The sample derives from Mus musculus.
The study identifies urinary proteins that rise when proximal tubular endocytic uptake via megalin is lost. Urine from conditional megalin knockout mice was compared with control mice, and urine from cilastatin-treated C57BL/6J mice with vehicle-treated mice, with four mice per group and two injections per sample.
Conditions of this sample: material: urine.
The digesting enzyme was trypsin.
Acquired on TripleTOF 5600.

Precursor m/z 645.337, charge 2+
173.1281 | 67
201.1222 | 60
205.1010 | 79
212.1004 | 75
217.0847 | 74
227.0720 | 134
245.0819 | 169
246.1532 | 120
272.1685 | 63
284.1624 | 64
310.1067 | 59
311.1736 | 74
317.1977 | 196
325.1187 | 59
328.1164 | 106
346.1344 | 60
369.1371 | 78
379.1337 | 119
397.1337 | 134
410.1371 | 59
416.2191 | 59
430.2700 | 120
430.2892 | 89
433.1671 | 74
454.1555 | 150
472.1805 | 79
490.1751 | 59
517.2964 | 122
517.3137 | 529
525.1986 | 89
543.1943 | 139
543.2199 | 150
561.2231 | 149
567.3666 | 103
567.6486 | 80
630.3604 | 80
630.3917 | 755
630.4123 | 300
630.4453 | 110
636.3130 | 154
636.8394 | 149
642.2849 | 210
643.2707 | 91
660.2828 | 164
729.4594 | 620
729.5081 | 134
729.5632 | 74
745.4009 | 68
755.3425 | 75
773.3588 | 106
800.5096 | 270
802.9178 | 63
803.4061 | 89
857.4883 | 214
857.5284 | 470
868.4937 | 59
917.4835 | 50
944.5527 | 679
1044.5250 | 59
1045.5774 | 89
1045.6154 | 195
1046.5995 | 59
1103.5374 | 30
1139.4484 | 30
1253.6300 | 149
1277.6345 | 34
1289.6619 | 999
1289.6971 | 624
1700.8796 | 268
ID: EDTSGAVLSLAAR, near certain
Modifications: none; Molecular formula: C53H92N16O21; Theoretical neutral mass: 1288.6623 Da; Explained intensity: 55%; Neutral mass: 1288.659 Da; Stretches of unproven order: E1-D2, A12-R13
Fragment assignments:
246.1532 y2
317.1977 y3
430.2700 y4
517.3137 y5
630.3917 y6
729.4594 y7
800.5096 y8
857.5284 y9
944.5527 y10
1045.6154 y11
490.1751 b5
561.2231 b6
660.2828 b7
773.3588 b8
1044.5250 b11
328.1164 b3-18
543.1943 b6-18
642.2849 b7-18
755.3425 b8-18
217.0847 a2
1289.6619 p
173.1281 int. LS-28
201.1222 int. LS